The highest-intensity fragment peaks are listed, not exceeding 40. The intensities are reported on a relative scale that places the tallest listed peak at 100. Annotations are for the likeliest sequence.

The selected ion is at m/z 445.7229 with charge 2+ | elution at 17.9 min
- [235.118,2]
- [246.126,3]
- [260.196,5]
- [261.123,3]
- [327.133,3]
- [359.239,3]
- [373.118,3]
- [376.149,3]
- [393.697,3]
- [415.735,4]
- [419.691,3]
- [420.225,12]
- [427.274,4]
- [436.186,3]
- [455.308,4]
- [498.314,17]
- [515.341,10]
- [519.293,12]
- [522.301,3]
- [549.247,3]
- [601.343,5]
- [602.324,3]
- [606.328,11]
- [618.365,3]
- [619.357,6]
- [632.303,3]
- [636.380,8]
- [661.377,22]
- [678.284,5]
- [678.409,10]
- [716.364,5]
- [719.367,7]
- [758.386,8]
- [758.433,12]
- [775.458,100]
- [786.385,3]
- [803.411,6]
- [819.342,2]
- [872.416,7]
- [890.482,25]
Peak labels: 260.20 y2 +LK, 420.23 y3 +C[Carbamidomethyl], 519.29 y4 +V, 606.33 y5 +S, 803.41 y7 +NT[Dehydrated], 786.39 y7-17, 393.70 y7-17^2+
Interpretation: SNT[Dehydrated]SVC[Carbamidomethyl]LK, probability 35%; alternatively S[Dehydrated]NTSVC[Carbamidomethyl]LK, probability 5%
Localization is not certain.

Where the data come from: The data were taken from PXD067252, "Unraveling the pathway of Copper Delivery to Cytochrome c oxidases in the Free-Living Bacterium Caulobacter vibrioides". Origin (species): Caulobacter vibrioides NA1000. Experimental condition: strain: NA1000; material: whole cells. Proteins were proteolysed with trypsin. Measured on timsTOF Pro.